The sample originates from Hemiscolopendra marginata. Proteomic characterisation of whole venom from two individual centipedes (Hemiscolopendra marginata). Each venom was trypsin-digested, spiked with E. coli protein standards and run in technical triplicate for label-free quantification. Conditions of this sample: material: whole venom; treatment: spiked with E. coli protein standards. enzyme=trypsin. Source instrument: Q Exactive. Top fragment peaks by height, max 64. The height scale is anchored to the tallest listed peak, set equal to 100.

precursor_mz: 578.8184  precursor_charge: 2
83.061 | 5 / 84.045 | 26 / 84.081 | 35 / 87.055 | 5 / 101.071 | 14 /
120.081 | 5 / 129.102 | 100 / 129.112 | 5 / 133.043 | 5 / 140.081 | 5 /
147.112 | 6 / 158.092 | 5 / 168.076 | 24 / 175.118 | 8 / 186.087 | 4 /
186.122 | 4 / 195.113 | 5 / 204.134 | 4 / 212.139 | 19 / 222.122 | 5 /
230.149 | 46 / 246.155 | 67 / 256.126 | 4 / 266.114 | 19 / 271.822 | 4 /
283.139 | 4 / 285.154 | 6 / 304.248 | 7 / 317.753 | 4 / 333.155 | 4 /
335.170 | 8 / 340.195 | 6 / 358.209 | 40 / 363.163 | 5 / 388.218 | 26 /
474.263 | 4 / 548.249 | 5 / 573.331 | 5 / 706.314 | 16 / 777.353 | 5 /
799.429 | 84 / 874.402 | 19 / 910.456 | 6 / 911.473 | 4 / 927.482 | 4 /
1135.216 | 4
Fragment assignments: y1+ +R 175.118, y2+ +A 246.155, y4+ +ID 474.263, y5+ +V 573.331, y7+ +PE 799.429, y8+ +Q 927.482, b2+ +TK 230.149, b3+ +Q 358.209, b8+ 911.473, y1-NH3+ 158.092, y8-NH3+ 910.456, b2-H2O+ 212.139, b3-H2O+ 340.195, immonium E-H2O 84.045, immonium K-NH3 84.081, immonium Q 101.071, immonium R 129.112
Putative peptide: TKQPEVIDAR, probability 0.99
PTMs: none
Chemical formula: C49H85N15O17
Theoretical neutral mass: 1155.6248 Da
Precursor mass error: -2.2 ppm
Explained intensity: 54%
Bond coverage: 6 of 9
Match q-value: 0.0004
Residues whose order the peaks leave open: T1-K2, P4-E5, I7-D8
Probable second peptide in the scan: QGPPASAC(cam)PSGK [z=2] - y1+ 147.112, b2+ 186.087, y2+ 204.134, b3+ 283.139, y4+ 388.218, y5+ 548.249, y7+ 706.314, y8+ 777.353, y9+ 874.402